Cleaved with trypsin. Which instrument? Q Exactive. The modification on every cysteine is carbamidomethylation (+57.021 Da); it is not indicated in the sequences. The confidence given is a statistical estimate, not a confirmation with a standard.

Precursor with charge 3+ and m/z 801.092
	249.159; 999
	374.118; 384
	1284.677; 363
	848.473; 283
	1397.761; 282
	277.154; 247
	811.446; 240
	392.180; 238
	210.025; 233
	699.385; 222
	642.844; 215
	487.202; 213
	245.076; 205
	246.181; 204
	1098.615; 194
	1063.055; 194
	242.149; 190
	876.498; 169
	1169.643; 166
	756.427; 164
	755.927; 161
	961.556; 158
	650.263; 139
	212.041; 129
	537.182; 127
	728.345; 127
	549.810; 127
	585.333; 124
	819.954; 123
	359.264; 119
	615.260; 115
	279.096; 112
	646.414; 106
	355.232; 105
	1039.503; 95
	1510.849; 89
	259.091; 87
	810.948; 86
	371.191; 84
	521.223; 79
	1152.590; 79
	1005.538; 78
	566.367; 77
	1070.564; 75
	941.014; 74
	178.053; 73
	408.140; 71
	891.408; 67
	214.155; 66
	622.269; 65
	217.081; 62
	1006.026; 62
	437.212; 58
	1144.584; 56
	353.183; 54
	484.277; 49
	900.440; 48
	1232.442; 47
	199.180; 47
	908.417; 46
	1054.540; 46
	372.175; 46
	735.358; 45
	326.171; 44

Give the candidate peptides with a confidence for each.
LYDEEIQILN(deam)AHISDTSVIVK
Confidence: 0.99

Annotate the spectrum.
246.181 y2; 359.264 y3; 646.414 y6; 848.473 y8; 961.556 y9; 1098.615 y10; 549.810 y10 2+; 1169.643 y11; 585.333 y11 2+; 1284.677 y12; 642.844 y12 2+; 1397.761 y13; 699.385 y13 2+; 1510.849 y14; 755.927 y14 2+; 819.954 y15 2+; 876.498 y16 2+; 941.014 y17 2+; 1005.538 y18 2+; 1063.055 y19 2+; 1144.584 y20 2+; 277.154 b2; 392.180 b3; 521.223 b4; 650.263 b5; 891.408 b7; 810.948 y15-H2O 2+; 811.446 y15-NH3 2+; 1054.540 y19-NH3 2+; 249.159 a2; 622.269 a5; 214.155 int(IQ-CO); 217.081 int(DT); 242.149 int(IQ); 245.076 int(DE); 259.091 int(EE); 279.096 int(YD); 353.183 int(EIQ-H2O); 355.232 int(IQI); 371.191 int(EIQ); 372.175 int(EEI); 374.118 int(DEE); 408.140 int(YDE); 437.212 int(LN(deam)AH); 484.277 int(EIQI); 487.202 int(DEEI); 537.182 int(YDEE); 756.427 y14 2+ isotope

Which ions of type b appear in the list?
b2, b3, b4, b5 and b7.

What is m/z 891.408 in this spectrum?
mz=891.408; ion=b7; description=the first 7 residues (LYDEEIQ), charge 1+